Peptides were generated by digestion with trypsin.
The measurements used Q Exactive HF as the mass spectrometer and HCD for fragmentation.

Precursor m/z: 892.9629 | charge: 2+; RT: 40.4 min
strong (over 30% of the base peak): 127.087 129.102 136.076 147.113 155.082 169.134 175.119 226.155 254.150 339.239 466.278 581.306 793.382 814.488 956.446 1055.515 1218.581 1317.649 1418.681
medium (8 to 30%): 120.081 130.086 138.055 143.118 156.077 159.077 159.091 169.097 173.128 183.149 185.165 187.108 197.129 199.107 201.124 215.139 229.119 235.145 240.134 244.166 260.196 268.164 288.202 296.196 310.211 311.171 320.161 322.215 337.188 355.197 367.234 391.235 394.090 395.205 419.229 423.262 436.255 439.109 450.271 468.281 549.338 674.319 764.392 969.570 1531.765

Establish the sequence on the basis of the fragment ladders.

With a charge of 2+, the precursor at m/z 892.9629 amounts to 1783.911 Da as a neutral molecule.

Series: y; read from: C-terminus; start: water plus a proton (19.018):
y1 175.119: +156.101 = R
y3 466.278: +291.159 = perhaps K + Y (order unknown)
y4 581.306: +115.028 = D
y6 793.382: +212.076 = perhaps D + P (order unknown)
y7 956.446: +163.064 = Y
y8 1055.515: +99.069 = V
y9 1218.581: +163.066 = Y
y10 1317.649: +99.068 = V
y11 1418.681: +101.032 = T
y12 1531.765: +113.084 = L/I
Interval from the last y ion to the full peptide (MH+): 253.15 = perhaps P + R (order unknown)

b ladder as read from the N-terminus, with a proton (1.007) as the base:
b2 155.082: +154.075 = perhaps G + P (order unknown)
b3 254.150: +99.068 = V
b4 367.234: +113.084 = L/I
b5 468.281: +101.047 = T

Putting the steps together: <gap 154.075>VLTVYVY<gap 212.076>D<gap 291.159>R. This is not a full sequence. I and L are not distinguished.

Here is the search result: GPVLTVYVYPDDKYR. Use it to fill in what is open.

154.075 Da is GP, whose residues add up to 154.074.
212.076 Da is PD, whose residues add up to 212.080.
291.159 Da is KY, whose residues add up to 291.158.
Total: 1783.914 Da calculated, 1783.911 Da from the precursor.

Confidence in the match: high
Peak identities:
| m/z | ion |
|---|---|
| 175.119 | y1 |
| 466.278 | y3 |
| 581.306 | y4 |
| 793.382 | y6 |
| 956.446 | y7 |
| 1055.515 | y8 |
| 1218.581 | y9 |
| 1317.649 | y10 |
| 1418.681 | y11 |
| 1531.765 | y12 |
| 155.082 | b2 |
| 254.150 | b3 |
| 367.234 | b4 |
| 468.281 | b5 |
| 450.271 | b5-H2O |
| 549.338 | b6-H2O |
| 127.087 | a2 |
| 226.155 | a3 |
| 339.239 | a4 |
| 169.134 | int PV-CO |
| 173.128 | int TV-CO |
| 197.129 | int PV |
| 201.124 | int TV |
| 215.139 | int LT |
| 310.211 | int PVL |
| 136.076 | imm Y |